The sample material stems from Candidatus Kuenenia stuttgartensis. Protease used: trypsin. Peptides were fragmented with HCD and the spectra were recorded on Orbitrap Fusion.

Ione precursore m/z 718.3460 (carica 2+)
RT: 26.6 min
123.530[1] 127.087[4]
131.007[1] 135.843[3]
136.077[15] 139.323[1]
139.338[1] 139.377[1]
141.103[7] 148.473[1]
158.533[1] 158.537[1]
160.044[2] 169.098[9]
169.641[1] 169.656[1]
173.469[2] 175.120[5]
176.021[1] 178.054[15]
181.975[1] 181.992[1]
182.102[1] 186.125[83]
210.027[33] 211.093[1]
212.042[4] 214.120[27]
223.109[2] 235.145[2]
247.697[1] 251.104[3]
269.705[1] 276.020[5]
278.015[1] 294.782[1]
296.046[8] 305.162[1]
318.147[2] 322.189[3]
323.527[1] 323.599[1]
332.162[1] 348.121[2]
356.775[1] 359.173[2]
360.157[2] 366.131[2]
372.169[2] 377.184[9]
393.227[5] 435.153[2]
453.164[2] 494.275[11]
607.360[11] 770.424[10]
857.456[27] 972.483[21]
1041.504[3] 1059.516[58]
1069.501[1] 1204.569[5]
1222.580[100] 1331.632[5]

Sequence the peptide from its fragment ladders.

Precursor: m/z 718.3460; charge: 2+; neutral mass: 1434.677 Da.

From the C-terminus, the y series, with water plus one proton (19.018) as its origin:
y1 175.120: +156.102 = R
y2 322.189: +147.069 = F
y3 393.227: +71.038 = A
y4 494.275: +101.048 = T
y5 607.360: +113.085 = L/I
y6 770.424: +163.064 = Y
y7 857.456: +87.032 = S
y8 972.483: +115.027 = D
y9 1059.516: +87.033 = S
y10 1222.580: +163.064 = Y
Last y ion to whole peptide (MH+): 213.10 = perhaps G + R, or N + V (order unknown)

Here is the b series, read from the N-terminus and starting from a proton (1.007):
b2 214.120: +213.113 = perhaps G + R, or N + V (order unknown)
b3 377.184: +163.064 = Y

Reading, N- to C-terminus: [213.113 Da]YSDSYLTAFR (unresolved stretches are given as masses). Each L may be isoleucine.

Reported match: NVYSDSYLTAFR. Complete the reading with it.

- NV: calculated 213.111, observed 213.113
The peptide's calculated mass is 1434.678 Da.

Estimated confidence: 0.99
Assigned peaks:
136.077 → imm Y
175.120 → y1
186.125 → a2
214.120 → b2
223.109 → internal YS-CO
251.104 → internal YS
305.162 → y2-NH3
322.189 → y2
348.121 → internal YSD-H2O
359.173 → b3-H2O
360.157 → b3-NH3
366.131 → internal YSD
377.184 → b3
393.227 → y3
453.164 → internal YSDS
494.275 → y4
607.360 → y5
770.424 → y6
857.456 → y7
972.483 → y8
1041.504 → y9-H2O
1059.516 → y9
1204.569 → y10-H2O
1222.580 → y10